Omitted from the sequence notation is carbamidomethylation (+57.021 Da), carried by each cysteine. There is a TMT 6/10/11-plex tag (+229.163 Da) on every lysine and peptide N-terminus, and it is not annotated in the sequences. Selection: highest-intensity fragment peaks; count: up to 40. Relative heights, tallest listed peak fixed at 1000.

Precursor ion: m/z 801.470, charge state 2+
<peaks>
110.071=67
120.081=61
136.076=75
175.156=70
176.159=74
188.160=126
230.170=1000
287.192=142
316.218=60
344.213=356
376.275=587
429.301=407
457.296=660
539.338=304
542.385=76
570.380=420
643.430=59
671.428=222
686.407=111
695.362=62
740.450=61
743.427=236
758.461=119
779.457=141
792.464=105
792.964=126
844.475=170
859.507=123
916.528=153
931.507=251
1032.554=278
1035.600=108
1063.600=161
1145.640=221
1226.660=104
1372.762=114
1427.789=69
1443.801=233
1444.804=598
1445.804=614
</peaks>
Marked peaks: 376.28: y1; 539.34: y2; 686.41: y3; 743.43: y4; 844.48: y5; 931.51: y6; 1032.55: y7; 1145.64: y8; 287.19: b1; 344.21: b2; 457.30: b3; 570.38: b4; 671.43: b5; 758.46: b6; 859.51: b7; 916.53: b8; 1063.60: b9; 1226.66: b10; 740.45: b6-H2O; 316.22: a2; 429.30: a3; 542.39: a4; 643.43: a5; 1035.60: a9; 792.46: precursor-H2O^2+; 120.08: immonium F; 136.08: immonium Y; 230.17: whole tag; 792.96: precursor-H2O^2+ isotope
Sequence: GGILTSTGFYK
Conf.: 99%
Formula: C69[13C]8H122N14[15N]2O20 | Bond coverage: 10 of 10 | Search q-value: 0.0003 | Protein match: AT-rich interaction domain 2 (ARID2, A0A8V0YTV6) | Organism: Gallus gallus | Measured neutral mass: 1600.925 Da | Stretches of unproven order: none

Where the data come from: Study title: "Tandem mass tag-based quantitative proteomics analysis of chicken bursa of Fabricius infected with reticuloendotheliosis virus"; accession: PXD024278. Sample origin: Gallus gallus. The sample: strain: specific-pathogen-free chicken; material: bursa of Fabricius; fraction: 5. enzyme=trypsin. Instrument: Q Exactive Plus (fragmentation by HCD).